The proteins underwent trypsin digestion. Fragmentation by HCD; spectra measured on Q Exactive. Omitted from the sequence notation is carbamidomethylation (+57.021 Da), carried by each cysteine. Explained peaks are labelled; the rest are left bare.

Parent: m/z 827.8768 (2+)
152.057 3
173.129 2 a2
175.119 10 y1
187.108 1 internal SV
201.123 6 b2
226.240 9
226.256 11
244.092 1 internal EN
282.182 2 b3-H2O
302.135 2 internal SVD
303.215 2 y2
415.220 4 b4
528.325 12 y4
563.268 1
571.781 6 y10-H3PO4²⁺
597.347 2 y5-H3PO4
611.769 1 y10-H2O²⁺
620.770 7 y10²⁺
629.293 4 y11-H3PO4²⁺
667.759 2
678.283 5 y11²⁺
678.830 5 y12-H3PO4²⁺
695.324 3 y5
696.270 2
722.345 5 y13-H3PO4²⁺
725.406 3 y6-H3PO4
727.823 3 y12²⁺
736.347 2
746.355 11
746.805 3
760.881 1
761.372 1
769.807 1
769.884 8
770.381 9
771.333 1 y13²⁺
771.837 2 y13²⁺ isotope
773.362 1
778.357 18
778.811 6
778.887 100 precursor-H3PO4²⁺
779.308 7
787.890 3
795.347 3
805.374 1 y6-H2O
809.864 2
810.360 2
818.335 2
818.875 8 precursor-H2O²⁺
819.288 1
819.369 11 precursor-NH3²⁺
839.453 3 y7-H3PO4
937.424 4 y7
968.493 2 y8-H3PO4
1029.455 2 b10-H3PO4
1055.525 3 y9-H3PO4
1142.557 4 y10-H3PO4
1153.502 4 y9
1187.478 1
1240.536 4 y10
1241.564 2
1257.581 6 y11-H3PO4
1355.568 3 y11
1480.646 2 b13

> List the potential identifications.
- LSVDSSENQS(ph)PQKR, near certain, 99%

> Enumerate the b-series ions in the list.
b2, b4 and b13.

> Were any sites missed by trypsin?
1 found, after K13.